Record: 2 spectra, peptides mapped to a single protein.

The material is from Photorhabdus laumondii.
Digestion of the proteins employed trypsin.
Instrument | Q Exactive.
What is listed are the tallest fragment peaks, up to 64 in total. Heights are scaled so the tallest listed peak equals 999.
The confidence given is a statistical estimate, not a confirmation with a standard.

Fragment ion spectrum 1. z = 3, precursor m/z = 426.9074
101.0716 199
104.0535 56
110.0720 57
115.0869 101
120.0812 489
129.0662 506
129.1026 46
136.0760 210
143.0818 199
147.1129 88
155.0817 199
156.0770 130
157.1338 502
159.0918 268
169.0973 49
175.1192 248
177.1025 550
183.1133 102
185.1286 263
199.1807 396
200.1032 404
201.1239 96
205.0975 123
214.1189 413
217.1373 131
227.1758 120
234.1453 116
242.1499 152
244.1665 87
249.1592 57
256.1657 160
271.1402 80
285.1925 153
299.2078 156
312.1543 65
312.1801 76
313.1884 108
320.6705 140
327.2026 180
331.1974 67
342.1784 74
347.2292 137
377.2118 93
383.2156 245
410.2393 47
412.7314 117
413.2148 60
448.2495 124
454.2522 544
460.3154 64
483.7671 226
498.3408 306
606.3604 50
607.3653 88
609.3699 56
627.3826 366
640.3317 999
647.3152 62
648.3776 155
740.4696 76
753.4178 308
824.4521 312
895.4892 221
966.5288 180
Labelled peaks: 101.0716 (a2), 110.0720 (imm. H), 115.0869 (internal-AA-CO), 129.0662 (b2), 143.0818 (internal-AA), 157.1338 (internal-AI-CO), 159.0918 (imm. W), 175.1192 (y1), 185.1286 (internal-AI), 200.1032 (b3), 214.1189 (internal-AAA), 242.1499 (internal-GAI), 256.1657 (internal-AIA), 285.1925 (a4), 312.1543 (y5-NH3++), 312.1801 (y2), 313.1884 (b4), 320.6705 (y5++), 327.2026 (internal-AIAA), 377.2118 (y6++), 383.2156 (y3), 412.7314 (y7++), 448.2495 (y8++), 454.2522 (y4), 483.7671 (y9++), 640.3317 (y5), 753.4178 (y6), 824.4521 (y7), 895.4892 (y8), 966.5288 (y9)
Peptide: AGAIAAAIWAAHR [secure]

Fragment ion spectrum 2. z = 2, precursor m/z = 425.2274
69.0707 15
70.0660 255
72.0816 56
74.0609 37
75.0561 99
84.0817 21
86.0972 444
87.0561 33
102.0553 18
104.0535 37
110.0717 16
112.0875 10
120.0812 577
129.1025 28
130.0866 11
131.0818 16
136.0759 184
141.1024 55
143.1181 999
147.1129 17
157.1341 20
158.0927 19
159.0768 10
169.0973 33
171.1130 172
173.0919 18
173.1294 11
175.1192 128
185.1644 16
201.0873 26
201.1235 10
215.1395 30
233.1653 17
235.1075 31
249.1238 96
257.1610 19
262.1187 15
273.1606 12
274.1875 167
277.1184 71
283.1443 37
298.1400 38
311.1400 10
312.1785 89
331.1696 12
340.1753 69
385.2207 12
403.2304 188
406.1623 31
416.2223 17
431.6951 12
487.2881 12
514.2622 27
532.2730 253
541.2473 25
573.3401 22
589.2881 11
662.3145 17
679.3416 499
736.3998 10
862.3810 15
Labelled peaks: 72.0816 (imm. V), 86.0972 (imm. L/I), 102.0553 (imm. E), 112.0875 (imm. R-NH3), 120.0812 (imm. F), 143.1181 (a2), 158.0927 (y1-NH3), 171.1130 (b2), 175.1192 (y1), 249.1238 (internal-FE-CO), 257.1610 (y2-NH3), 274.1875 (y2), 277.1184 (internal-FE), 331.1696 (y5-H2O++), 340.1753 (y5++), 385.2207 (y3-H2O), 403.2304 (y3), 406.1623 (internal-FEE), 416.2223 (precursor-H2O++), 514.2622 (y4-H2O), 532.2730 (y4), 662.3145 (y5-NH3), 679.3416 (y5)
Peptide: GIFEEVR [secure]

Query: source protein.
Tyrosine decarboxylase (GPY51_04010, A0A6L9JNR2).

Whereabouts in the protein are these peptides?
GIFEEVR (215-221), AGAIAAAIWAAHR (454-466).

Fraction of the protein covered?
20 of 639 residues, which is 3%.